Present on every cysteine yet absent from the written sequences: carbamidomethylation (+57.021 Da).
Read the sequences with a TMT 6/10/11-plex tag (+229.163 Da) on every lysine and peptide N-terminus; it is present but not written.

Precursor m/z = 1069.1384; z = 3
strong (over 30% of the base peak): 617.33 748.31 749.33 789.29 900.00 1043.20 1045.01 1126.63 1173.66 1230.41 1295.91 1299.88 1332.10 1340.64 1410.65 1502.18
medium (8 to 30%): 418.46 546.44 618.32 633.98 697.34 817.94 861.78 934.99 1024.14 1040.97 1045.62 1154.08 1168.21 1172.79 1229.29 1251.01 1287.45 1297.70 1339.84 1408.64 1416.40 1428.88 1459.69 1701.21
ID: QEPLGS[+79.9663]DSEGVNCLAYDEAIMAQQDR (50%); else QEPLGSDS[+79.9663]EGVNCLAYDEAIMAQQDR (40%)
Organism: Mus musculus; Neutral mass: 3204.393 Da
Matched peaks under the best match: 418.46: y3+ | 546.44: y4+ | 617.33: y5+ | 618.32: y5+ 13C | 697.34: b4+ | 748.31: y6+ | 749.33: y6+ 13C | 1024.14: b17-H3PO4++ | 1172.79: b19++ | 1339.84: y11+ | 1408.64: b11+ | 1410.65: y12+

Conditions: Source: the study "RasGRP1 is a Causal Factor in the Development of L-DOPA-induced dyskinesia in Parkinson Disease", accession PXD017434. Organism of origin: Mus musculus. Experimental condition: material: striatum; treatment: L-DOPA; extract: phosphopeptide enrichment (Fe-NTA). The peptides result from digestion with trypsin. Instrument: Orbitrap Fusion, CID. Fragment m/z values are accurate only to about 0.5.